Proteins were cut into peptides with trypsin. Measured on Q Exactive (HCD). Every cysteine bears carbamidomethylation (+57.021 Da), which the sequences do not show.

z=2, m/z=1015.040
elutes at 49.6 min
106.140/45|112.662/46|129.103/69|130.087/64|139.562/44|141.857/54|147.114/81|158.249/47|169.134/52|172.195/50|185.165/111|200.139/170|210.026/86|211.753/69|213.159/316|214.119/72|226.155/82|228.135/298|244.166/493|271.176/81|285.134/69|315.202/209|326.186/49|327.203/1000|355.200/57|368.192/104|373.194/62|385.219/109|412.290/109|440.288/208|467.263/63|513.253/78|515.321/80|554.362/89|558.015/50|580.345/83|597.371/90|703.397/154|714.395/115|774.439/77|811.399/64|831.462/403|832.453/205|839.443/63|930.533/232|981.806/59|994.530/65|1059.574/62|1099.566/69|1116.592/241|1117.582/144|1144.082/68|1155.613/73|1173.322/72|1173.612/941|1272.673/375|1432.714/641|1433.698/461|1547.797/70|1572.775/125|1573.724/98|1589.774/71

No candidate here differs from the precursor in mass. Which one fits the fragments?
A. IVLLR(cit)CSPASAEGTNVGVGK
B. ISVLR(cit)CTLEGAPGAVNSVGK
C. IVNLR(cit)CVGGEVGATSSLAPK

Answer C: IVNLR(cit)CVGGEVGATSSLAPK. Totals of matched b and y ions: 2 for A, 1 for B and 19 for C.

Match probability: 90%
Annotation: 147.114 -> y1, 244.166 -> y2, 315.202 -> y3, 515.321 -> y5, 703.397 -> y7, 774.439 -> y8, 831.462 -> y9, 930.533 -> y10, 1059.574 -> y11, 1116.592 -> y12, 1173.612 -> y13, 1272.673 -> y14, 1432.714 -> y15, 1589.774 -> y16, 213.159 -> b2, 327.203 -> b3, 440.288 -> b4, 597.371 -> b5, 1099.566 -> b10, 129.103 -> y1-H2O, 130.087 -> y1-NH3, 226.155 -> y2-H2O, 1155.613 -> y13-H2O, 1572.775 -> y16-NH3, 580.345 -> b5-NH3, 839.443 -> b7-NH3, 185.165 -> a2, 412.290 -> a4, 200.139 -> internal NL-CO, 214.119 -> internal VN, 228.135 -> internal NL, 271.176 -> internal LR(cit), 385.219 -> internal NLR(cit)